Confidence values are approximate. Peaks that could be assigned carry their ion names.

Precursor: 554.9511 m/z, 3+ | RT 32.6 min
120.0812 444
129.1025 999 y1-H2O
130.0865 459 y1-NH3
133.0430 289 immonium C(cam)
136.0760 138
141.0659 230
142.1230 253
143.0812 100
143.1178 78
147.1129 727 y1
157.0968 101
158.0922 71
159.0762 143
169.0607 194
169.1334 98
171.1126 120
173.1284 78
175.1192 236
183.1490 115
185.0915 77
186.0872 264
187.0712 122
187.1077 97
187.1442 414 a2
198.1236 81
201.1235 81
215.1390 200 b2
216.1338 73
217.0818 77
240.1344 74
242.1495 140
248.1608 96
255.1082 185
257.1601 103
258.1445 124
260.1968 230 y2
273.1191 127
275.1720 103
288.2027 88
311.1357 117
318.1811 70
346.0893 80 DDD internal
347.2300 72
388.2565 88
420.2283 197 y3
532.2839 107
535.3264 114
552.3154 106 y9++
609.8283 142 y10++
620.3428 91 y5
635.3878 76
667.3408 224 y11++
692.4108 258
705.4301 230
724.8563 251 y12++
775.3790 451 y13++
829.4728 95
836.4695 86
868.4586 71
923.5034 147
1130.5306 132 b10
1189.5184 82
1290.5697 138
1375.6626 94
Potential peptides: {"ITDDDVDRISLC[Carbamidomethyl]LK": "99%"}
Elemental formula: C69H119N19O26S
Calculated monoisotopic mass: 1661.8294 Da
Precursor error: +1.2 ppm
Cleavages seen: 10 of 13
From protein: Coatomer subunit beta (COPB1, P53618)
Organism: Homo sapiens
Measured neutral mass: 1661.831 Da

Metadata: In terms of species, the sample is from Homo sapiens. These are HCD spectra.